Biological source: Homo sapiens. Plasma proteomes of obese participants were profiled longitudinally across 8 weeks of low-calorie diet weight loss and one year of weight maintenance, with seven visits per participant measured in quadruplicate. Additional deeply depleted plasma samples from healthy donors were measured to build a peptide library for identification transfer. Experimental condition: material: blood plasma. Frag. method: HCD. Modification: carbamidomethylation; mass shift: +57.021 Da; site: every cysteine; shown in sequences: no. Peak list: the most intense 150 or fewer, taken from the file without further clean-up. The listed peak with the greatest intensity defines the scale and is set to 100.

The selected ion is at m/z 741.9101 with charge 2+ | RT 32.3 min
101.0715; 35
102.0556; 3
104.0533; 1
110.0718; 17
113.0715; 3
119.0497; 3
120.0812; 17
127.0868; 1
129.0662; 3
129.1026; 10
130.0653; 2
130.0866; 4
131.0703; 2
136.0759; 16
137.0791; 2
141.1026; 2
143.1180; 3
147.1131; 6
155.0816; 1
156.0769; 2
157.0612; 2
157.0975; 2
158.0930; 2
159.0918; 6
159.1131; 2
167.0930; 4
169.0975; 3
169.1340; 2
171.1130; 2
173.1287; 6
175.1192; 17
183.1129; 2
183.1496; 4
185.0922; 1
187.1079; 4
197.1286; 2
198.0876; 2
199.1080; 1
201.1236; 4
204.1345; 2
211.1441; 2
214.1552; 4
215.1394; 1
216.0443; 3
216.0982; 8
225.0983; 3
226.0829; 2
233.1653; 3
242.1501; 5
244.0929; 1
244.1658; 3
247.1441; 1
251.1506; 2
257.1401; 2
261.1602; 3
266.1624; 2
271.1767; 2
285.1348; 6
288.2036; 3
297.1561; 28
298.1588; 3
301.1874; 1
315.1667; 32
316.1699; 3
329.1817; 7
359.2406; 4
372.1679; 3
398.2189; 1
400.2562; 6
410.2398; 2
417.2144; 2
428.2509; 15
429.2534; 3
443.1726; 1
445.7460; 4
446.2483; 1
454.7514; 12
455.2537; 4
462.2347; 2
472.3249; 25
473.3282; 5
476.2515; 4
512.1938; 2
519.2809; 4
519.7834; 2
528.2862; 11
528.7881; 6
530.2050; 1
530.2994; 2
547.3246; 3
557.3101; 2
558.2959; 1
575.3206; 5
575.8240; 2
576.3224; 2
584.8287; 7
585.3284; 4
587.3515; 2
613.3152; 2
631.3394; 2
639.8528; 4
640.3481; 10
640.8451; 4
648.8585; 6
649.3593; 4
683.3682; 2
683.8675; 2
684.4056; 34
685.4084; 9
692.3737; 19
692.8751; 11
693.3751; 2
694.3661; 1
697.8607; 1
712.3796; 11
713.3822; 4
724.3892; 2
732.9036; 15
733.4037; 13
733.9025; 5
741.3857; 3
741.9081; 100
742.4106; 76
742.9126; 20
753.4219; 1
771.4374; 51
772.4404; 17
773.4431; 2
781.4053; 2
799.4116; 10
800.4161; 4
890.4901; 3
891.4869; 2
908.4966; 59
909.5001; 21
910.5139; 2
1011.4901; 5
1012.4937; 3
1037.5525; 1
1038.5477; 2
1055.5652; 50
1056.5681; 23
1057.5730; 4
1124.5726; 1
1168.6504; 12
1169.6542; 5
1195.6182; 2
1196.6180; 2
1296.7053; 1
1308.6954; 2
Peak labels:
- y1 +R, 175.1192
- y2 +I, 288.2036
- y3 +A, 359.2406
- y4 +L, 472.3249
- y5 +D, 587.3515
- y6 +P, 684.4056
- y7 +S, 771.4374
- y8 +H, 908.4966
- y8++, 454.7514
- y9 +F, 1055.5652
- y9++, 528.2862
- y10 +I, 1168.6504
- y10++, 584.8287
- y11 +Q, 1296.7053
- y11++, 648.8585
- y12++ +S, 692.3737
- b2 +VS, 187.1079
- b3 +Q, 315.1667
- b4 +I, 428.2509
- b5 +F, 575.3206
- b6 +H, 712.3796
- b7 +S, 799.4116
- b9 +PD, 1011.4901
- b10 +L, 1124.5726
- b11 +A, 1195.6182
- b12 +I, 1308.6954
- y1-NH3, 158.0930
- y2-NH3, 271.1767
- y7-H2O, 753.4219
- y8-H2O, 890.4901
- y8-H2O++, 445.7460
- y9-H2O, 1037.5525
- y9-NH3, 1038.5477
- y9-H2O++, 519.2809
- y11-H2O++, 639.8528
- y11-NH3++, 640.3481
- y12-H2O++, 683.3682
- b2-H2O, 169.0975
- b3-H2O, 297.1561
- b4-H2O, 410.2398
- b5-H2O, 557.3101
- b5-NH3, 558.2959
- b6-H2O, 694.3661
- b7-H2O, 781.4053
- a2, 159.1131
- a4, 400.2562
- a5, 547.3246
- prec-H2O++, 732.9036
- prec++, 741.9081
- int SP-CO, 157.0975
- int SP, 185.0922
- int SQ-H2O, 198.0876
- int QI-CO, 214.1552
- int SQ, 216.0982
- int HS, 225.0983
- int IF-CO, 233.1653
- int QI, 242.1501
- int FH-CO, 257.1401
- int IF, 261.1602
- int FH, 285.1348
- int SQI, 329.1817
- int FHS, 372.1679
- int IFH, 398.2189
- int SQIF, 476.2515
- imm(Q), 101.0715
- imm(H), 110.0718
- imm(F), 120.0812
- b3-H2O iso1, 298.1588
- b3 iso1, 316.1699
- b4 iso1, 429.2534
- y8-H2O++ iso1, 446.2483
- y8++ iso1, 455.2537
- y4 iso1, 473.3282
- y9-H2O++ iso1, 519.7834
- y9++ iso1, 528.7881
- b5 iso1, 576.3224
- y10++ iso1, 585.3284
- y11-NH3++ iso1, 640.8451
- y11++ iso1, 649.3593
- y12-H2O++ iso1, 683.8675
- y6 iso1, 685.4084
- y12++ iso1, 692.8751
- y12++ iso2, 693.3751
- b6 iso1, 713.3822
- prec-H2O++ iso1, 733.4037
- prec-H2O++ iso2, 733.9025
- prec++ iso1, 742.4106
- prec++ iso2, 742.9126
- y7 iso1, 772.4404
- y7 iso2, 773.4431
- b7 iso1, 800.4161
- y8-H2O iso1, 891.4869
- y8 iso1, 909.5001
- b9 iso1, 1012.4937
- y9 iso1, 1056.5681
- y9 iso2, 1057.5730
- y10 iso1, 1169.6542
- b11 iso1, 1196.6180
Match: VSQIFHSPDLAIR (99%)
Modified residues: none; Matched intensity: 87%; Bonds covered: 12 of 12; From protein: Plasma protease C1 inhibitor (SERPING1, P05155); Protein positions: 221-233; Taxon: Homo sapiens; Observed mass: 1481.806 Da; Residues whose order the peaks leave open: none